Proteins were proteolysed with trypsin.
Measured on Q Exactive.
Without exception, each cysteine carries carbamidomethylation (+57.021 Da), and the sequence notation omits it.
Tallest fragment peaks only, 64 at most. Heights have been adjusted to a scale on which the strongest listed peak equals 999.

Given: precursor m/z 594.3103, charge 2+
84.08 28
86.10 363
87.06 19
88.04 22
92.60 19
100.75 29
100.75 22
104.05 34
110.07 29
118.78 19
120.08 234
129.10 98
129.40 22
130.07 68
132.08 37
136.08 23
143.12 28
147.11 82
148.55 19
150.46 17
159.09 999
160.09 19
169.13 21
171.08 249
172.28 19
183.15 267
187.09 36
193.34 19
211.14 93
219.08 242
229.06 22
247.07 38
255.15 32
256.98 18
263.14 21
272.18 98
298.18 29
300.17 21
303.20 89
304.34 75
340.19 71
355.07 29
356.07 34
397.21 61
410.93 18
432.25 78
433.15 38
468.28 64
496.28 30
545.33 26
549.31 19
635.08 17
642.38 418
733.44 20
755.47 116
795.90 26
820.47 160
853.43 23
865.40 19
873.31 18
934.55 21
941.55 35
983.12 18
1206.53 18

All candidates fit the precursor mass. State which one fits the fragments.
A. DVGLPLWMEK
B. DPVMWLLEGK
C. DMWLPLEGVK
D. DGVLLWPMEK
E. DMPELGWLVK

The answer is C.

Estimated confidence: almost certain
Ions assigned:
mz,ion
159.09,immonium W
642.38,y6
86.10,immonium L/I
183.15,int(LP-CO)
219.08,a2
755.47,y7
129.10,y1-H2O
272.18,int(WL-CO)
211.14,int(LP)
303.20,y3
147.11,y1
432.25,y4
340.19,int(PLE)
397.21,int(PLEG)
247.07,b2
433.15,b3
941.55,y8
104.05,immonium M
496.28,int(PLEGV)
84.08,immonium K-NH3
545.33,y5
229.06,b2-H2O
88.04,a1
300.17,int(WL)